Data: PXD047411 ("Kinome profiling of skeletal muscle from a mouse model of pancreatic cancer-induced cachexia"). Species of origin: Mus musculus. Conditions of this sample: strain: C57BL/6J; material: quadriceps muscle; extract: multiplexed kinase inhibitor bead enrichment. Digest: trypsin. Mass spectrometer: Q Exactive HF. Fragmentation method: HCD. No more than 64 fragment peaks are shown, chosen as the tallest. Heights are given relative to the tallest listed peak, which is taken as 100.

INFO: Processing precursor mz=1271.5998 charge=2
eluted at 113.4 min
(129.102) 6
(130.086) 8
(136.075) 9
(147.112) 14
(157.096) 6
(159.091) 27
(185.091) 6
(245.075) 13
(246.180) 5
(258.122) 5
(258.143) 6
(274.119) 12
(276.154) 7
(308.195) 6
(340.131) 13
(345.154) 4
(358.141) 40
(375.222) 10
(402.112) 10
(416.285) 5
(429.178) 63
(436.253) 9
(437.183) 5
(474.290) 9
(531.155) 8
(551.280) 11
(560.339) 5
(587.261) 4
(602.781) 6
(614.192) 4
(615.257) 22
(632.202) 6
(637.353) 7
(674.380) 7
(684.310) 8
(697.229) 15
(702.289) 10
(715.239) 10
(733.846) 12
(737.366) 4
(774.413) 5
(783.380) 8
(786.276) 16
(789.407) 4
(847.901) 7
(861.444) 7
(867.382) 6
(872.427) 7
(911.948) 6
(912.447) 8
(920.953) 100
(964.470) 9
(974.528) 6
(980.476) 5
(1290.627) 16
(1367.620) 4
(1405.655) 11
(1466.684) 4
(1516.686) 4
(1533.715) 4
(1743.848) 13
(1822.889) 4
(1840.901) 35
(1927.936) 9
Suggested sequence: C(pyrocam)TLAWSPPLQDGGSDISHYVVEK
Confidence: 70%
Measured neutral mass: 2541.185 Da
What each peak is:
147.112  y1
276.154  y2
375.222  y3
474.290  y4
637.353  y5
774.413  y6
861.444  y7
974.528  y8
1290.627  y12
1405.655  y13
1533.715  y14
1743.848  y16
872.427  y16 2+
1840.901  y17
920.953  y17 2+
1927.936  y18
964.470  y18 2+
358.141  b3
429.178  b4
615.257  b5
702.289  b6
129.102  y1-H2O
130.086  y1-NH3
258.143  y2-H2O
1516.686  y14-NH3
1822.889  y17-H2O
911.948  y17-H2O 2+
912.447  y17-NH3 2+
340.131  b3-H2O
587.261  a5
157.096  SP-CO internal
185.091  SP internal
258.122  AW internal
274.119  WS internal
308.195  PPL internal
345.154  AWS internal
436.253  PPLQ internal
551.280  PPLQD internal
136.075  imm. Y
159.091  imm. W